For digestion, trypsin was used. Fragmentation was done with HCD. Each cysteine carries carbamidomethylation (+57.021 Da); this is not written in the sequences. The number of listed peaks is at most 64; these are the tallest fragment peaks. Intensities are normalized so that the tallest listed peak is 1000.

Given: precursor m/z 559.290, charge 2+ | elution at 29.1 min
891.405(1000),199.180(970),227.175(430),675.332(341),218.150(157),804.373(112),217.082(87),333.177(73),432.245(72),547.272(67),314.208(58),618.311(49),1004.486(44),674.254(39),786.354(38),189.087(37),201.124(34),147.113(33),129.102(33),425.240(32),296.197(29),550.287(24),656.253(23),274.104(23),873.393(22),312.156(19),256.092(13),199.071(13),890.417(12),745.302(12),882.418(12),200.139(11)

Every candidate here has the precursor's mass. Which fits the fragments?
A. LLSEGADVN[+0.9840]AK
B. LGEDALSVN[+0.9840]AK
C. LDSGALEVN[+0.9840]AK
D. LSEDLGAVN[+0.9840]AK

Best fit: A
The number of matched b and y ions is 12 for A, 5 for B, 5 for C and 6 for D.

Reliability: 0.99
Assignments: 129.102: y1-H2O, 147.113: y1, 189.087: internal SE-CO, 199.071: internal SE-H2O, 199.180: a2, 200.139: y2-H2O, 201.124: y2-NH3, 217.082: internal SE, 218.150: y2, 227.175: b2, 256.092: internal SEG-H2O, 274.104: internal SEG, 296.197: b3-H2O, 314.208: b3, 333.177: y3, 425.240: b4-H2O, 432.245: y4, 547.272: y5, 550.287: precursor-H2O²⁺, 618.311: y6, 675.332: y7, 804.373: y8, 873.393: y9-H2O, 882.418: b9-H2O, 891.405: y9, 1004.486: y10